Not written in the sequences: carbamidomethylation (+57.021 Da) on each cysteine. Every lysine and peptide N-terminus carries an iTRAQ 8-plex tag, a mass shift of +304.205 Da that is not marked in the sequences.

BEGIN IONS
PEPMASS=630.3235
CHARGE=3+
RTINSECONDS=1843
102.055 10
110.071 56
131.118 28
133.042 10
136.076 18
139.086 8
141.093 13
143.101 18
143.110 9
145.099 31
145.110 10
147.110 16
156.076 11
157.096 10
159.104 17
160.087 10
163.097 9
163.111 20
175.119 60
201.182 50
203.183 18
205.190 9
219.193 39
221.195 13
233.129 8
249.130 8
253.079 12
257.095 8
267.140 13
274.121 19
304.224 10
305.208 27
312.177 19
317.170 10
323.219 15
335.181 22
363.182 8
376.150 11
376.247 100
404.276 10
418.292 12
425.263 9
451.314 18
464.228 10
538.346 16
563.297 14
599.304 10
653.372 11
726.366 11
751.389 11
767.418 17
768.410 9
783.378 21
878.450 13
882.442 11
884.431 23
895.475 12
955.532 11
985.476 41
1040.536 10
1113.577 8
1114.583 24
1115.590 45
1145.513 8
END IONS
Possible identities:
  APYDNEQNDLLHR, 99%
Molecular formula: C74[13C]7H125N24[15N]O27; Theoretical neutral mass: 1887.9382 Da; Intensity explained: 31%; Bonds covered: 9 of 12; From protein: 26S proteasome non-ATPase regulatory subunit 12 (C7M84_022494, A0A3R7PVZ7); Measured neutral mass: 1887.949 Da; Cleavage: one end was not made by the enzyme; Stretches of unproven order: P2-D4, N5-E6
Peak identities:
175.119 → y1
312.177 → y2
425.263 → y3
538.346 → y4
653.372 → y5
767.418 → y6
895.475 → y7
376.247 → b1
751.389 → b4
878.450 → y7-NH3
376.150 → PYD internal
102.055 → imm(E)
110.071 → imm(H)
136.076 → imm(Y)

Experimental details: Sample source (organism): Penaeus vannamei. Hepatopancreas protein extraction, iTRAQ labelling of pooled subgroups (3 per group), LC-MS/MS on a Q Exactive HF. The digesting enzyme was trypsin. The mass spectrometer used for acquisition was Q Exactive HF.